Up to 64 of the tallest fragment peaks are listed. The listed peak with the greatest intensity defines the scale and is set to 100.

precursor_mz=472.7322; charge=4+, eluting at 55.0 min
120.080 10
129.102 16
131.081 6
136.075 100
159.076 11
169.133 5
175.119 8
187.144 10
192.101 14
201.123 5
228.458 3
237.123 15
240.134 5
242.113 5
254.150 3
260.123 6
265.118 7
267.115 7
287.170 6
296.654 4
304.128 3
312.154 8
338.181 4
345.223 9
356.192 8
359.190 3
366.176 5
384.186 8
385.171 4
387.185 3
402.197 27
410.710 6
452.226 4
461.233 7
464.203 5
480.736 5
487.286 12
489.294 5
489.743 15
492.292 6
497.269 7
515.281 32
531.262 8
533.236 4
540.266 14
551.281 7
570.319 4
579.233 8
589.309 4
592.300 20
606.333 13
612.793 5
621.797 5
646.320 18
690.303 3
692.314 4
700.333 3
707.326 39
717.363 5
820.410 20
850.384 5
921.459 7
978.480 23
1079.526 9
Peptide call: KGTDIMYTGTLDCWRK
Estimated confidence: 99%
Theoretical neutral mass: 1886.9019 Da; Precursor error: -1.2 ppm; Bond coverage: 11 of 15; Neutral mass: 1886.900 Da; Residues the ladder does not order: K1-T3, W14-K16
Peaks accounted for:
120.080 10 ?
129.102 16 y1-18
131.081 6 int GT-28
136.075 100 immonium Y
159.076 11 int GT
169.133 5 ?
175.119 8 ?
187.144 10 ?
192.101 14 ?
201.123 5 ?
228.458 3 ?
237.123 15 int YT-28
240.134 5 ?
242.113 5 int TGT-18
254.150 3 ?
260.123 6 int TGT
265.118 7 int YT
267.115 7 ?
287.170 6 b3
296.654 4 y4^2+
304.128 3 ?
312.154 8 ?
338.181 4 ?
345.223 9 ?
356.192 8 ?
359.190 3 ?
366.176 5 ?
384.186 8 b4-18
385.171 4 b4-17
387.185 3 int GTDI
402.197 27 b4
410.710 6 y6^2+
452.226 4 y7-18^2+
461.233 7 y7^2+
464.203 5 ?
480.736 5 y8-18^2+
487.286 12 a5
489.294 5 y3
489.743 15 y8^2+
492.292 6 ?
497.269 7 b5-18
515.281 32 b5
531.262 8 y9-18^2+
533.236 4 ?
540.266 14 y9^2+
551.281 7 ?
570.319 4 ?
579.233 8 ?
589.309 4 ?
592.300 20 y4
606.333 13 ?
612.793 5 y10-18^2+
621.797 5 y10^2+
646.320 18 b6
690.303 3 y5-17
692.314 4 ?
700.333 3 ?
707.326 39 y5
717.363 5 ?
820.410 20 y6
850.384 5 ?
921.459 7 y7
978.480 23 y8
1079.526 9 y9

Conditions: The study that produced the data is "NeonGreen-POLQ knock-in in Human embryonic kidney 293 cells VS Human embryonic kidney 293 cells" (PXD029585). Biological source: Homo sapiens. Protein digestion was performed with trypsin. Fragmentation: HCD; instrument: Orbitrap Exploris 480.